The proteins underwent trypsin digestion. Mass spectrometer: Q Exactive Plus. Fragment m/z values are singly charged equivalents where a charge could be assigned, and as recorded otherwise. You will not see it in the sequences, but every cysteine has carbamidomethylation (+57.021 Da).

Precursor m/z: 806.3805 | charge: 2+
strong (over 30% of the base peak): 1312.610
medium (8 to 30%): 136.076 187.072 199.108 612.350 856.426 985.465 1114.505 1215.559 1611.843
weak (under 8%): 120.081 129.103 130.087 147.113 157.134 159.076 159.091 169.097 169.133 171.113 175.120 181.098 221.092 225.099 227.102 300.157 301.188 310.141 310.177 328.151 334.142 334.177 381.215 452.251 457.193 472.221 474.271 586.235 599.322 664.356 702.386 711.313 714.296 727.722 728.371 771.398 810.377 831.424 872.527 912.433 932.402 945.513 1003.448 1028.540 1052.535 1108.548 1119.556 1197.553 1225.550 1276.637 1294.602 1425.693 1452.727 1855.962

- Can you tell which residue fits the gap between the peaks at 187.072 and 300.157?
  The residue matching the gap of 113.085 is leucine or isoleucine (L/I), residue mass 113.084.

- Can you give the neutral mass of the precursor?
  M = (m/z − 1.00728) × 2 = 1610.746 Da.

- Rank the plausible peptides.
  DALPTEEEQFAAYK
Confidence: firm

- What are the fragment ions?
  [(120.081, "imm. F"), (129.103, "y1-H2O"), (130.087, "y1-NH3"), (136.076, "imm. Y"), (147.113, "y1"), (159.076, "a2"), (171.113, "PT-CO internal"), (181.098, "PT-H2O internal"), (187.072, "b2"), (199.108, "PT internal"), (300.157, "b3"), (310.141, "PTE-H2O internal"), (310.177, "y2"), (328.151, "PTE internal"), (381.215, "y3"), (452.251, "y4"), (457.193, "PTEE internal"), (586.235, "PTEEE internal"), (599.322, "y5"), (714.296, "PTEEEQ internal"), (856.426, "y7"), (985.465, "y8"), (1114.505, "y9"), (1197.553, "y10-H2O"), (1215.559, "y10"), (1294.602, "y11-H2O"), (1312.610, "y11"), (1425.693, "y12")]

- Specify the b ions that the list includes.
  b2 and b3.

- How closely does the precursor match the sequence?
  Theoretical m/z 806.3805; mass error 0.0 ppm.